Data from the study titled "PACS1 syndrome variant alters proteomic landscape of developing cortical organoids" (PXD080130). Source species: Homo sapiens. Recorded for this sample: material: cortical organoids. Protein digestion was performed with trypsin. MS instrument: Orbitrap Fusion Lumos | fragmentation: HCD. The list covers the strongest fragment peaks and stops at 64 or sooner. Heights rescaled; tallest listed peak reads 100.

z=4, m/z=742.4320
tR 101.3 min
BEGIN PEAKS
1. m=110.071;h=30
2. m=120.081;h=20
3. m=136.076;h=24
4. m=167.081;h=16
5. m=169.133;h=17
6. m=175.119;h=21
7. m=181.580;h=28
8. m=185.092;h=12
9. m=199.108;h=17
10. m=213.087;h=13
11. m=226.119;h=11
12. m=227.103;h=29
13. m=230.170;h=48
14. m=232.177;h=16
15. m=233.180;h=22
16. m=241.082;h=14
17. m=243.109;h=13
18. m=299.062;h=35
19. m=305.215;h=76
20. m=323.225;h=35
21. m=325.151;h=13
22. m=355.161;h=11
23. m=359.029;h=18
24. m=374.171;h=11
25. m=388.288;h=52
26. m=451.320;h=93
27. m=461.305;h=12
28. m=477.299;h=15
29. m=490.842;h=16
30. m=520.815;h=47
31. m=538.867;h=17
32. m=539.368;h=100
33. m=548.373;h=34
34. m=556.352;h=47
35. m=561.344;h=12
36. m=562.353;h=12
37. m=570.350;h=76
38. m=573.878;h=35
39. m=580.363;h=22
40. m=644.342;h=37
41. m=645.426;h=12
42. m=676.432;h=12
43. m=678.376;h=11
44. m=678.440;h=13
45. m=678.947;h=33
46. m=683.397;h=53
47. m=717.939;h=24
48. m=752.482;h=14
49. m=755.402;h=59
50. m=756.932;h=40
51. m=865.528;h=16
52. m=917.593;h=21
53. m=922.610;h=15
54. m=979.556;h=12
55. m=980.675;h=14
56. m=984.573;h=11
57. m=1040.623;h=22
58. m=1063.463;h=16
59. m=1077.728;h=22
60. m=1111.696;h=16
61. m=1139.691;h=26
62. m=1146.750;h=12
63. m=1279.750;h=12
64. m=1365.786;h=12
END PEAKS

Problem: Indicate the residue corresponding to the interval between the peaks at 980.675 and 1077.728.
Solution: For a gap of 97.053, the match is proline (P), with residue mass 97.053.

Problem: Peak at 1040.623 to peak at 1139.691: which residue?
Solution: The separation is 99.068, consistent with valine (V) at residue mass 99.068.

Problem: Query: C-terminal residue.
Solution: Lysine, symbol K.

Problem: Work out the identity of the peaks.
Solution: 120.08 = Imm-F, 199.11 = internal-PE-CO, 227.10 = internal-PE, 305.22 = tag ion, 374.17 = internal-PEF, 451.32 = y1+, 477.30 = b3++, 490.84 = y3++, 520.82 = b4++, 539.37 = y4++, 561.34 = b5-H2O++, 562.35 = internal-K[+304.2071]E, 570.35 = b5++, 573.88 = y5-H3PO4++, 678.95 = y7-H3PO4++, 683.40 = b7++, 717.94 = precursor-H3PO4++++, 752.48 = y8-H3PO4++, 756.93 = b8++, 865.53 = y10-H3PO4++, 980.68 = y3+, 1040.62 = b4+, 1077.73 = y4+, 1111.70 = a5+, 1139.69 = b5+, 1146.75 = y5-H3PO4+, 1365.79 = b7+

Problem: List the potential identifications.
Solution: [+304.2071]-SK[+304.2071]ESVPEFPLS[+79.9663]PPK[+304.2071]K[+304.2071]
Estimated probability: 99%
Alternative assignments: none in contention

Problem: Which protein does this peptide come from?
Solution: Stathmin (STMN1, P16949), residues 28 to 42.

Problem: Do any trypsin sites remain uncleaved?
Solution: 2, located after K2 and K14.

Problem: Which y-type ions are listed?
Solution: y1, y3 and y4.

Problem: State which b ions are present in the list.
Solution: b3, b4, b5, b7 and b8.